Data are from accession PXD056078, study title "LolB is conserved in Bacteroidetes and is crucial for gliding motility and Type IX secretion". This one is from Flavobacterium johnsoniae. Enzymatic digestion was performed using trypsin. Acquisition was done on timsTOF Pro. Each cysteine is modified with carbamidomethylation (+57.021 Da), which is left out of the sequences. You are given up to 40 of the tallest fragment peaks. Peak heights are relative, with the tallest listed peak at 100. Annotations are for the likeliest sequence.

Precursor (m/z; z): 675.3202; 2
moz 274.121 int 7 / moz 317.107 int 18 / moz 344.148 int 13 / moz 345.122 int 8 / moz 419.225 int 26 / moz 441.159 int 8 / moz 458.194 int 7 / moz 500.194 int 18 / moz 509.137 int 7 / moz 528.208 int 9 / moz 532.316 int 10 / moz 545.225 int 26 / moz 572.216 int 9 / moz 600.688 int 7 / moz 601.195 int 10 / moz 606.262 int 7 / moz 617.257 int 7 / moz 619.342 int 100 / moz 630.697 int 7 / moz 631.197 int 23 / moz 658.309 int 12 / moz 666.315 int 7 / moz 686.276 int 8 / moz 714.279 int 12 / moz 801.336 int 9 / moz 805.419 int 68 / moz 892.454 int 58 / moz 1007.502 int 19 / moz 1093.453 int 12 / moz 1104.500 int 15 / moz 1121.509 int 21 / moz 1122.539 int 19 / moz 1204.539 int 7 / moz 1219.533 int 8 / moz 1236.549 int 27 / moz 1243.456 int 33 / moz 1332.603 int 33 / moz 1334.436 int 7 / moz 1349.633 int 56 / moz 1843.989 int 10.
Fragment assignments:
mz,ion
419.23,y(4)
532.32,y(5)
619.34,y(6)
805.42,y(7)
892.45,y(8)
1121.51,y(10)
1236.55,y(11)
344.15,b(3)
458.19,b(4)
545.23,b(5)
1104.50,y(10)-NH3
1219.53,y(11)-NH3
441.16,b(4)-NH3
714.28,b(6)-NH3
666.32,parent-H2O²⁺
1349.63,parent
274.12,int SW
317.11,int DNS
Proposed peptide: IDDNSWSISNAK, probability 50% / LDDNSWSISNAK, probability 50%
Precursor neutral mass: 1348.626 Da